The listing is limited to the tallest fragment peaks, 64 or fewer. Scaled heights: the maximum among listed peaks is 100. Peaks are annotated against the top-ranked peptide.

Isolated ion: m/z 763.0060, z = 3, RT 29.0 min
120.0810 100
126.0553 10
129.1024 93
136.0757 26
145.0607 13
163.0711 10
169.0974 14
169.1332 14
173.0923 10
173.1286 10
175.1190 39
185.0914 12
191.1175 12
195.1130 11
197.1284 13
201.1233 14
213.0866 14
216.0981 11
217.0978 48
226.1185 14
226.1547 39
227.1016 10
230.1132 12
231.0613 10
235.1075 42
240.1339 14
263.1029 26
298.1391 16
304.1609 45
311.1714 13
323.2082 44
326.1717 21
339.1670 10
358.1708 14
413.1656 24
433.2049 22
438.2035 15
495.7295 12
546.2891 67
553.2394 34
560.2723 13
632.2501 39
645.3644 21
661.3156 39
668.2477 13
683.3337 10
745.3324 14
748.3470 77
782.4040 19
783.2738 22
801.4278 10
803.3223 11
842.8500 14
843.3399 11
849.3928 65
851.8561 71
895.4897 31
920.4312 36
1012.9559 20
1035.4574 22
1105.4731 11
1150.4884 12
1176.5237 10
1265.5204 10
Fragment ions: {"y_1": 175.1190, "y_2": 304.1609, "y_3": 433.2049, "y_4": 546.2891, "y_5": 661.3156, "y_6": 748.3470, "y_7": 849.3928, "y_8": 920.4312, "y_9": 1035.4574, "y_10": 1150.4884, "y_11": 1265.5204, "y_14^2": 803.3223, "y_15^2": 851.8561, "y_18^2": 1012.9559, "b_2": 263.1029, "y_15-18^2": 842.8500, "y_15-17^2": 843.3399, "a_2": 235.1075, "internal AT": 173.0923, "internal DP-28": 185.0914, "internal PP": 195.1130, "internal DP": 213.0866, "internal PQ": 226.1185, "internal PK": 226.1547, "internal DD": 231.0613, "internal PPK": 323.2082, "internal PPQDDD": 668.2477, "Imm-F": 120.0810}
ID: FDPPKPPQDDDDATSDIEER
Estimated probability: 0.99
PTMs: none | Chemical formula: C96H143N25O40 | Precursor mass error: +1.6 ppm | Share of listed intensity explained: 57% | Cleavages seen: 14 of 19 | Termini: one end was not made by the enzyme | Residues the ladder does not order: F1-D2, P3-K5, P7-D9

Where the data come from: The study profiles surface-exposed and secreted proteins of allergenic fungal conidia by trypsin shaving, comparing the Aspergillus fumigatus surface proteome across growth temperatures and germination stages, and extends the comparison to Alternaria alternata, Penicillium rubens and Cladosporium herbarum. Sample conditions: organism: Alternaria alternata; material: resting conidia. Proteolysis was carried out with trypsin. Acquisition was done on Q Exactive.